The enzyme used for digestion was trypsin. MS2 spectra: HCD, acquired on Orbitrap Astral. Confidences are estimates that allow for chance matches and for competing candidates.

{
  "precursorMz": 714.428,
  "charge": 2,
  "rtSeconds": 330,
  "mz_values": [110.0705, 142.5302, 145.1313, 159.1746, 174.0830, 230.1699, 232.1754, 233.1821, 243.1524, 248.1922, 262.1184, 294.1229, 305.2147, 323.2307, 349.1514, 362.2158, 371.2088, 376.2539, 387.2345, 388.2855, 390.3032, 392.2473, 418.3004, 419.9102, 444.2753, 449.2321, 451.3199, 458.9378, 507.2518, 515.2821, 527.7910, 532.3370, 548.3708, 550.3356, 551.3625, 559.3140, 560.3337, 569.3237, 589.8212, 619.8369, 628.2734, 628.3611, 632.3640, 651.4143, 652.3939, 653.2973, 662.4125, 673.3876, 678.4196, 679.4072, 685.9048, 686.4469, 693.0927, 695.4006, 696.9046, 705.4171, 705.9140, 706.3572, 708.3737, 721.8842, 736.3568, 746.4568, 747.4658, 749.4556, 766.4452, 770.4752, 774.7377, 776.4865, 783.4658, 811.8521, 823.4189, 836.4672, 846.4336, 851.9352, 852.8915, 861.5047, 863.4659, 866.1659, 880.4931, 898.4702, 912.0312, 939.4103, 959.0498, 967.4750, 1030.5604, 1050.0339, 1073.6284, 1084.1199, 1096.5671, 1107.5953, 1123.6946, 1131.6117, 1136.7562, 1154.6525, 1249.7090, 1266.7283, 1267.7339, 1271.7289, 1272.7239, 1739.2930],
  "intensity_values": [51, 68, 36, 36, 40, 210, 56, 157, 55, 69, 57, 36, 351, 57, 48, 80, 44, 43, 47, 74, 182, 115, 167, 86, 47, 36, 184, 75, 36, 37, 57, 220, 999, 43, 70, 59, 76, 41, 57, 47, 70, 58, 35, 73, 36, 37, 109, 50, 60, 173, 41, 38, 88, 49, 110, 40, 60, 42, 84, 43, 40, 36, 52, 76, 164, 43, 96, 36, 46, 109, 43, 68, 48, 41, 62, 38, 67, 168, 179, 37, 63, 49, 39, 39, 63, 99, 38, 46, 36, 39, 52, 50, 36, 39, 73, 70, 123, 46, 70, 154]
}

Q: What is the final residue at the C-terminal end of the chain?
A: Lysine, K.

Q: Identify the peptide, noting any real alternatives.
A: [+304.2071]-INFSNPK[+304.2071]
How sure: firm

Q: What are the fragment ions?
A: 305.21 -> cleaved tag | 349.15 -> internal-NFS | 390.30 -> a_1+ | 418.30 -> b_1+ | 451.32 -> y_1+ | 532.34 -> b_2+ | 548.37 -> y_2+ | 651.41 -> a_3+ | 662.41 -> y_3+ | 679.41 -> b_3+ | 705.42 -> p-H2O++ | 705.91 -> p-NH3++ | 749.46 -> y_4+ | 766.45 -> b_4+ | 863.47 -> b_5-NH3+ | 880.49 -> b_5+

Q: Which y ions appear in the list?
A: y1, y2, y3 and y4.

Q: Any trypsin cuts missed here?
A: No missed cleavages.